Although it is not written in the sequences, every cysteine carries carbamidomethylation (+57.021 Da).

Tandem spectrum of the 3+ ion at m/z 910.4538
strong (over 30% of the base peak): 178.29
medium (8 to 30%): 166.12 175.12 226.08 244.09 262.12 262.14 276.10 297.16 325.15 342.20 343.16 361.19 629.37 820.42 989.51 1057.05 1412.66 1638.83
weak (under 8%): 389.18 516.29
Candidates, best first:
#1 ENVM(ox)QLFNVLLGDNHGLDIDTLDK | 90%
Error: +0.6 ppm
Share of listed intensity explained: 42%
Bond coverage: 6 of 23
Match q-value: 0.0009
Observed mass: 2728.340 Da
Stretches of unproven order: E1-N2, M4-V9, G12-H15, G16-L22, D23-K24
Identified fragments: b2-H2O 226.08; b2 244.09; y2 262.14; b3-H2O 325.15; internal LDI 342.20; b3 343.16; internal FNV 361.19; internal M(ox)QL 389.18; y9 989.51; y13 1412.66; y15 1638.83

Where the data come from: The sample comes from Escherichia coli. The study develops and validates false-discovery-rate estimation for protein-protein interactions identified by crosslinking mass spectrometry in E. coli. In this dataset, complexes affinity-purified from E. coli K12 strains with endogenously SPA-tagged RpoB, NusG or YacL were crosslinked with the photoactivatable crosslinker sulfo-SDA. Crosslinked peptides were separated by size exclusion and acquired per fraction in duplicate injections to map the binding site of YacL on RNA polymerase. Sample conditions: run type: fraction series; strain: K12; material: affinity pull-down eluate from cell lysate; genotype: SPA-tagged yacL; treatment: anti-FLAG pull-down, bait YacL; extract: sulfo-SDA crosslinked tryptic peptides, peptide size exclusion fraction; fraction: SEC fraction 06. Proteins were proteolysed with trypsin. Instrument for these spectra: Orbitrap Fusion Lumos.